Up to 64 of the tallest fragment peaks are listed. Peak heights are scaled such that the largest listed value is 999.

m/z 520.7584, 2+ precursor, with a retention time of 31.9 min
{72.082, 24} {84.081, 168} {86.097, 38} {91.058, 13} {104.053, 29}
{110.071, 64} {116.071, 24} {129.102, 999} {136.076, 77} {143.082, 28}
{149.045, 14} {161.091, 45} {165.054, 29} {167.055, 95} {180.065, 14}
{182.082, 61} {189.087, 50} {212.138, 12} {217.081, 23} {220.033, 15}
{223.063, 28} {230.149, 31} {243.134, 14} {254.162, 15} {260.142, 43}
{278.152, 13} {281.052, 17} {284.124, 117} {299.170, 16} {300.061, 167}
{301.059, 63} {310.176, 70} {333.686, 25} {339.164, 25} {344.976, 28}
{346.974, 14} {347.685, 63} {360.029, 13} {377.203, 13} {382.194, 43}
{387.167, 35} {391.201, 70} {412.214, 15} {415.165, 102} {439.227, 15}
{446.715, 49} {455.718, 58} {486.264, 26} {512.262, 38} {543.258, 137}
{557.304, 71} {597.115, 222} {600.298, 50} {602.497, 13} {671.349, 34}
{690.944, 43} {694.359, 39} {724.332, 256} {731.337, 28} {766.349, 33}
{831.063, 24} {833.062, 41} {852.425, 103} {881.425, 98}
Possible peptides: {"STKPADMKY": "99%"}
PTMs: none
Monoisotopic mass: 1039.5008 Da
Share of listed intensity explained: 22%
Protein: Intraflagellar transport protein 172 homolog (IFT172, Q9UG01)
Location: 54-62
Protein's organism: Homo sapiens
Observed mass: 1039.502 Da
What each peak is:
* 182.082 = y1 +Y
* 310.176 = y2 +K
* 724.332 = y6
* 852.425 = y7 +K
* 189.087 = b2 +ST
* 600.298 = b6
* 731.337 = b7 +M
* 299.170 = b3-H2O
* 161.091 = a2
* 84.081 = imm(K-NH3)
* 104.053 = imm(M)
* 136.076 = imm(Y)

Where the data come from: The origin of the sample is Homo sapiens. Sample conditions: extract: MHC class I immunoprecipitated peptides. The workflow contained no protease digestion step. Instrument | orbitrap.